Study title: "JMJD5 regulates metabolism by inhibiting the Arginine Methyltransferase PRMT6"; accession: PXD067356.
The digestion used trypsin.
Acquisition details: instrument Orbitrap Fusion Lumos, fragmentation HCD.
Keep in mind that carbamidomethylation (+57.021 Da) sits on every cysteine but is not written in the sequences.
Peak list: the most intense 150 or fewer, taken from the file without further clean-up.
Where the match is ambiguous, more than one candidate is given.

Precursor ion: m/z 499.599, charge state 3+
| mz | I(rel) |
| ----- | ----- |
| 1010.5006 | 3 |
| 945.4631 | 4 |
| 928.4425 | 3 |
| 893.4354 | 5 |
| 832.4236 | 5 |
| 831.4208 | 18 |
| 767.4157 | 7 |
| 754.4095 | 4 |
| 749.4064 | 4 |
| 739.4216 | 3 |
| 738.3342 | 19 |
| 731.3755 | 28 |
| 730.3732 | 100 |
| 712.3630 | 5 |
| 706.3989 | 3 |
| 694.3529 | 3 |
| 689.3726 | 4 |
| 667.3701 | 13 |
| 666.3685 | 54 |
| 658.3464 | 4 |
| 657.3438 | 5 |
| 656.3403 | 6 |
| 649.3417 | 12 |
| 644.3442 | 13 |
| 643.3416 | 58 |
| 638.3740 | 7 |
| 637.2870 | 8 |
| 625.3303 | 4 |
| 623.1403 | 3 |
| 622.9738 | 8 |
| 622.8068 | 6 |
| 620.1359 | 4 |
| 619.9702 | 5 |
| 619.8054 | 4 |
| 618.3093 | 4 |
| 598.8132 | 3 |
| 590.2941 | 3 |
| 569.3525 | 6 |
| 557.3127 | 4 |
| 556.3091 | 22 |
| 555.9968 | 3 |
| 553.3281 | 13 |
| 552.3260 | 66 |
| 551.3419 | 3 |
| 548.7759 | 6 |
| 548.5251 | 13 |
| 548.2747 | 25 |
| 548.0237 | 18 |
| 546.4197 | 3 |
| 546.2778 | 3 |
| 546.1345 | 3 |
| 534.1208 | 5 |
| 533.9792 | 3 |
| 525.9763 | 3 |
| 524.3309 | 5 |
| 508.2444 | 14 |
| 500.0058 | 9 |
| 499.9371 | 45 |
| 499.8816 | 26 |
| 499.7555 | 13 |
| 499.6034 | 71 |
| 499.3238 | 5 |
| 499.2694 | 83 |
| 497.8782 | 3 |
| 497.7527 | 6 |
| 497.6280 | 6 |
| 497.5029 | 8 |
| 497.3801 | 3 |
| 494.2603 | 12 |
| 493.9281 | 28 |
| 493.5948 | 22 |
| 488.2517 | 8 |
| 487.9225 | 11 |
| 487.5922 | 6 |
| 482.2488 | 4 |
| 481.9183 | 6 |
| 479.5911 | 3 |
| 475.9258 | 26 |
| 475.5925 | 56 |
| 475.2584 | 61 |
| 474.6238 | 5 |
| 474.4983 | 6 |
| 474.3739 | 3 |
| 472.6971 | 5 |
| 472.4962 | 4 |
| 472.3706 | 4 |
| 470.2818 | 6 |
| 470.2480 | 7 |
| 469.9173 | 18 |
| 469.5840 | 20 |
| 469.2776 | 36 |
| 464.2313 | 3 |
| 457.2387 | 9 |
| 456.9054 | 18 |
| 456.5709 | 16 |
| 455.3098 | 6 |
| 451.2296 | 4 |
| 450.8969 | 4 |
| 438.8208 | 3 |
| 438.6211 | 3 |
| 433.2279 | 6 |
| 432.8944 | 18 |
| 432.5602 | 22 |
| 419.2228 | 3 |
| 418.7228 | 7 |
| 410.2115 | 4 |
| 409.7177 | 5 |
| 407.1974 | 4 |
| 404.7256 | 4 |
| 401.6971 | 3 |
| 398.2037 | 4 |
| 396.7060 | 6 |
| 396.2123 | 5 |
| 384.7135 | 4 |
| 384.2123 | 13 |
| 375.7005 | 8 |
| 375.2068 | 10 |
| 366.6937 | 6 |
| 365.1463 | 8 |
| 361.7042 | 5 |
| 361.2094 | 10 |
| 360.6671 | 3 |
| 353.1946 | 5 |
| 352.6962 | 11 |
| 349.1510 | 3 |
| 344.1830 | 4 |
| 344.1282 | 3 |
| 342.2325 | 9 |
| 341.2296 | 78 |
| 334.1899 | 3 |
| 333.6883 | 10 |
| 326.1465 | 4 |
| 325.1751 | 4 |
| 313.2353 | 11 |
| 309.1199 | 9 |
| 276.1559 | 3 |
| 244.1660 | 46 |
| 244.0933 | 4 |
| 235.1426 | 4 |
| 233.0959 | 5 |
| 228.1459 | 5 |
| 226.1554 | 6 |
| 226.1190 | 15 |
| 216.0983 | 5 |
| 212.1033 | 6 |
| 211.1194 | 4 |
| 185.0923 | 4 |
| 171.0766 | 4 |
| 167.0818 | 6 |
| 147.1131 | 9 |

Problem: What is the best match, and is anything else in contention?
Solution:
1) RALPNNTSSSPQPK - 99%

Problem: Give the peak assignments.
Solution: 147.1131: y_1, 167.0818: internal-SP-H2O, 185.0923: internal-SP, 211.1194: b_2-NH3, 212.1033: internal-PN, 216.0983: internal-NT, 226.1190: internal-PQ, 226.1554: y_2-H2O, 228.1459: b_2, 235.1426: y_4++, 244.1660: y_2, 313.2353: a_3, 325.1751: b_6-NH3++, 326.1465: internal-PNN, 333.6883: b_6++, 334.1899: b_6++ isotope, 341.2296: b_3, 342.2325: b_3 isotope, 375.2068: b_7-H2O++, 375.7005: b_7-NH3++, 384.2123: b_7++, 384.7135: b_7++ isotope, 418.7228: b_8-H2O++, 419.2228: b_8-H2O++ isotope, 464.2313: y_9-H2O++, 469.2776: y_4, 493.5948: p-H2O+++, 493.9281: p-NH3+++, 494.2603: p-NH3+++ isotope, 524.3309: a_5, 552.3260: b_5, 553.3281: b_5 isotope, 556.3091: y_5, 557.3127: y_5 isotope, 618.3093: b_12-H2O++, 625.3303: y_6-H2O, 638.3740: a_6, 643.3416: y_6, 644.3442: y_6 isotope, 649.3417: b_6-NH3, 666.3685: b_6, 667.3701: b_6 isotope, 712.3630: y_7-H2O, 730.3732: y_7, 731.3755: y_7 isotope, 739.4216: a_7, 749.4064: b_7-H2O, 767.4157: b_7, 831.4208: y_8, 832.4236: y_8 isotope, 928.4425: y_9-NH3, 945.4631: y_9, 1010.5006: b_10-H2O

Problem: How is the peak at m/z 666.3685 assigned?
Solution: The ion b_6 accounts for m/z 666.3685: the first 6 residues (RALPNN), charge 1+.